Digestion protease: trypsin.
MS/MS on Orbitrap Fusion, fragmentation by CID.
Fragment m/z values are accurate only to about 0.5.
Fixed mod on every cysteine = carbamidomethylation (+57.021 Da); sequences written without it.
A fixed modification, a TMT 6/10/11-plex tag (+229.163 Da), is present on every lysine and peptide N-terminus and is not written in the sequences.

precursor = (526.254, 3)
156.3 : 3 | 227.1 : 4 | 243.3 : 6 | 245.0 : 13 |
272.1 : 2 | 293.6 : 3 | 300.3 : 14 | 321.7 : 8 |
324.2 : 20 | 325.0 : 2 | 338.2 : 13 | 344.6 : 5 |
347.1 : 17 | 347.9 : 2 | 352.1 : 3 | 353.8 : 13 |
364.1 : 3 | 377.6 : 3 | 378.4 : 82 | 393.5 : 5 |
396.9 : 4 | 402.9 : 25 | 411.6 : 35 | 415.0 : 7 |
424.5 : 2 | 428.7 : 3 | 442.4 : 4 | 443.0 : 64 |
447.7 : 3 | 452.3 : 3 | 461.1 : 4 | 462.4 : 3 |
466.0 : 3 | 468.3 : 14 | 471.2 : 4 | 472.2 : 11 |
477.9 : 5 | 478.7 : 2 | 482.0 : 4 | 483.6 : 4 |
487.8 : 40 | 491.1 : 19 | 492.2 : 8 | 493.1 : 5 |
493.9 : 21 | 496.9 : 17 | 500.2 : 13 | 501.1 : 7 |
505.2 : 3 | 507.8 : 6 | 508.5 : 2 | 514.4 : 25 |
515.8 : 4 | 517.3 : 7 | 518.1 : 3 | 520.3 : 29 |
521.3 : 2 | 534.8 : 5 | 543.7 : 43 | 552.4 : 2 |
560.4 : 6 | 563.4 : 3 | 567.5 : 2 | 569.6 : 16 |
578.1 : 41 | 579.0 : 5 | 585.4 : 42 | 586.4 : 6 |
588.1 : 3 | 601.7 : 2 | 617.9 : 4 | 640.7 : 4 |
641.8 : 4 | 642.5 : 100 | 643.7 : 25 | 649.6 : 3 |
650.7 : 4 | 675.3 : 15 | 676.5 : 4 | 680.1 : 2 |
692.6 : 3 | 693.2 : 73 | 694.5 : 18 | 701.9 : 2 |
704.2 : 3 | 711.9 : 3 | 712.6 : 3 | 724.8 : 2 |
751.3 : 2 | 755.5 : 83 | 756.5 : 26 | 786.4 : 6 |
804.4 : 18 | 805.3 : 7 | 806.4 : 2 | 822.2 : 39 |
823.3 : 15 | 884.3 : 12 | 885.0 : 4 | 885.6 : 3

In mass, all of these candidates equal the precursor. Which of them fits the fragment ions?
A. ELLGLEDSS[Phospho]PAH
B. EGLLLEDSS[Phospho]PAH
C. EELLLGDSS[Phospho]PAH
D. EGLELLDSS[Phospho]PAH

Best fit: A
Matched b and y ion counts: 16 for A, 13 for B, 10 for C and 9 for D.

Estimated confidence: high, 95%
Peak identities: y2 at 227.1 | b4^2 at 321.7 | y3 at 324.2 | y6-H2O^2 at 338.2 | y6^2 at 347.1 | b5^2 at 378.4 | y7-H2O^2 at 402.9 | y7^2 at 411.6 | b6^2 at 443.0 | y8^2 at 468.3 | y9-H2O^2 at 487.8 | y4 at 491.1 | y4 13C at 492.2 | precursor-H3PO4^3 at 493.9 | y9^2 at 496.9 | b7^2 at 500.2 | precursor-H2O^3 at 520.3 | b8^2 at 543.7 | y5 at 578.1 | y5 13C at 579.0 | b3 at 585.4 | b3 13C at 586.4 | b4 at 642.5 | b4 13C at 643.7 | y6 at 693.2 | b5 at 755.5 | b5 13C at 756.5 | y7 at 822.2 | y7 13C at 823.3